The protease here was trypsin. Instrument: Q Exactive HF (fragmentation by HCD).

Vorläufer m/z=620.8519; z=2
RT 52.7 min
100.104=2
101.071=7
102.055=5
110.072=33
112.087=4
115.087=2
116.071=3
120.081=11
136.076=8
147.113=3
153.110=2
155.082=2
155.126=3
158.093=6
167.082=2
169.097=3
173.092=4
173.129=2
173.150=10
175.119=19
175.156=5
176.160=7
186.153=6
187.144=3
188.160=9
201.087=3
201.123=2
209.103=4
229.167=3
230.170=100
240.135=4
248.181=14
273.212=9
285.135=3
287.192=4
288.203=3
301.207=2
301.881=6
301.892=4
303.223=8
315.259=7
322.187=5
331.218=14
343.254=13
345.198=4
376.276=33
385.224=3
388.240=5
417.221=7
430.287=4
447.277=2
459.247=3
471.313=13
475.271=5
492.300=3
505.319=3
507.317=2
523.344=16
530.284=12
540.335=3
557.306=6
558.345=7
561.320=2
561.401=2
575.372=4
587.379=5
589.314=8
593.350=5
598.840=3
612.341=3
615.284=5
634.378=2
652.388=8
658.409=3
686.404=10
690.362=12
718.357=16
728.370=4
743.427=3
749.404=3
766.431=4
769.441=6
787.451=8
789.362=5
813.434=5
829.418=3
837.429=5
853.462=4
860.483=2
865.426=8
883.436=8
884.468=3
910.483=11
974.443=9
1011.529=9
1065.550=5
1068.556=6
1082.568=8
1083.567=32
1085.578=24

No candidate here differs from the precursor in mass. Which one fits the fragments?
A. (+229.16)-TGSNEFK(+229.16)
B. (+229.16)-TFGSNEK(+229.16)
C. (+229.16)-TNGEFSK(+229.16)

A, which is (+229.16)-TGSNEFK(+229.16). Tally of matched b and y ions: 12 for A, 5 for B and 4 for C.

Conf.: 0.99
Matched peaks: {"imm E": 102.055, "imm F": 120.081, "intact tag": 230.170, "a1": 303.223, "b1": 331.218, "y1": 376.276, "b2": 388.240, "a3": 447.277, "b3": 475.271, "y2": 523.344, "a4": 561.320, "b4": 589.314, "p-NH3²⁺": 612.341, "y3-H2O": 634.378, "y3": 652.388, "a5": 690.362, "b5": 718.357, "y4-NH3": 749.404, "y4": 766.431, "a6": 837.429, "y5": 853.462, "b6": 865.426, "y6": 910.483}